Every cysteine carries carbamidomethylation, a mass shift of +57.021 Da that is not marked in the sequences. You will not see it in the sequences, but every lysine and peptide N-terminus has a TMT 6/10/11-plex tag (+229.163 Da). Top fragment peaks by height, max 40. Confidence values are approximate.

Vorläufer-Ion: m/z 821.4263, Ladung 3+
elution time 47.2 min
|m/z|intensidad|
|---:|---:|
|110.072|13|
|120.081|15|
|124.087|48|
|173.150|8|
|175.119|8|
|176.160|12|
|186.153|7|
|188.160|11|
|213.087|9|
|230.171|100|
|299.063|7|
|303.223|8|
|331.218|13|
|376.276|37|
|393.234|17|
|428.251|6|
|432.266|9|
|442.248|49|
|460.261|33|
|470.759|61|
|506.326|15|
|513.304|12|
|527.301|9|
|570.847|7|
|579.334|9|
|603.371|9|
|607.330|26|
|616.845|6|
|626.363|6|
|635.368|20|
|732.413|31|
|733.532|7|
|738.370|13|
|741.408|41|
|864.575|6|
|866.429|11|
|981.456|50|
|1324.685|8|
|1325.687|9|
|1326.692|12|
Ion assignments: 230.171 is cleaved tag, 981.456 is b6, 442.248 is b2-H2O, 741.408 is y8 2+, 376.276 is y1, 460.261 is b2, 607.330 is b3, 635.368 is y6 2+, 120.081 is imm(F), 506.326 is y4 2+, 738.370 is b4, 331.218 is b1, 866.429 is b5, 213.087 is int DP, 579.334 is a3, 432.266 is a2, 303.223 is a1, 733.532 is y2, 570.847 is y5 2+, 626.363 is y6-H2O 2+, 864.575 is y3
ID: TEFMQDPDEEFMKK
Est. probability: 0.99
Modified residues: only the fixed ones; Molecular formula: C101[13C]12H175N20[15N]3O33S2; Monoisotopic mass: 2461.2478 Da; Share of listed intensity explained: 62%; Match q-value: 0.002; Protein: PDZ and LIM domain protein 7 (Pdlim7, Q3TJD7); Protein's organism: Mus musculus; Measured neutral mass: 2461.257 Da; Order taken from the database: P7-D8

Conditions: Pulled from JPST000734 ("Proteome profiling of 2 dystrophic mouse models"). Material from Mus musculus was analysed. The protease used was trypsin. Instrument: Q Exactive, HCD.